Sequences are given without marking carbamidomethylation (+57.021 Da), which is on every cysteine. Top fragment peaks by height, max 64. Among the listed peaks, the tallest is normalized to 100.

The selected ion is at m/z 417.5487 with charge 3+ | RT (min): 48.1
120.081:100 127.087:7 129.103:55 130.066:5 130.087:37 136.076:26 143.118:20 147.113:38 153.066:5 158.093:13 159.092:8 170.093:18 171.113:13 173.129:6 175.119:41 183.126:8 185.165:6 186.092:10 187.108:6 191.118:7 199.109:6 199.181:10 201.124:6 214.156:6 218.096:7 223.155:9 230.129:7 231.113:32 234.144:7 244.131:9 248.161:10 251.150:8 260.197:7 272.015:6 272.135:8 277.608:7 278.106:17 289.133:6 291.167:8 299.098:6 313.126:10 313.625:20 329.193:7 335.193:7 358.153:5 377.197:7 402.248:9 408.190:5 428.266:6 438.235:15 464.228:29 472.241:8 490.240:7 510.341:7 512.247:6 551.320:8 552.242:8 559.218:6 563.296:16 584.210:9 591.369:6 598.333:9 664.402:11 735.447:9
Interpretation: KDDILEAMSTK, probability 95%
PTMs: none; Chemical formula: C52H91N13O20S; Mass error: +1.5 ppm; Share of listed intensity explained: 22%; Backbone bonds with an ion: 5 of 10; Neutral mass: 1249.624 Da; Residues whose order the peaks leave open: K1-D2, D3-I4, L5-M8
Assignments:
120.081 100 ?
127.087 7 ?
129.103 55 y1-H2O
130.066 5 ?
130.087 37 y1-NH3
136.076 26 ?
143.118 20 ?
147.113 38 y1
153.066 5 ?
158.093 13 ?
159.092 8 y3-H2O 2+
170.093 18 ?
171.113 13 ?
173.129 6 ?
175.119 41 ?
183.126 8 ?
185.165 6 ?
186.092 10 ?
187.108 6 ?
191.118 7 ?
199.109 6 ?
199.181 10 ?
201.124 6 ?
214.156 6 ?
218.096 7 ?
223.155 9 ?
230.129 7 ?
231.113 32 ?
234.144 7 ?
244.131 9 b2
248.161 10 y2
251.150 8 ?
260.197 7 ?
272.015 6 ?
272.135 8 ?
277.608 7 ?
278.106 17 ?
289.133 6 ?
291.167 8 ?
299.098 6 ?
313.126 10 ?
313.625 20 ?
329.193 7 ?
335.193 7 y3
358.153 5 ?
377.197 7 ?
402.248 9 ?
408.190 5 ?
428.266 6 ?
438.235 15 y8-NH3 2+
464.228 29 ?
472.241 8 b4
490.240 7 ?
510.341 7 ?
512.247 6 ?
551.320 8 ?
552.242 8 ?
559.218 6 ?
563.296 16 ?
584.210 9 ?
591.369 6 ?
598.333 9 ?
664.402 11 ?
735.447 9 ?

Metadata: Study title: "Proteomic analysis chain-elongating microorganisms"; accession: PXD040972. The proteins underwent trypsin digestion. Spectra from Q Exactive, fragmentation method HCD.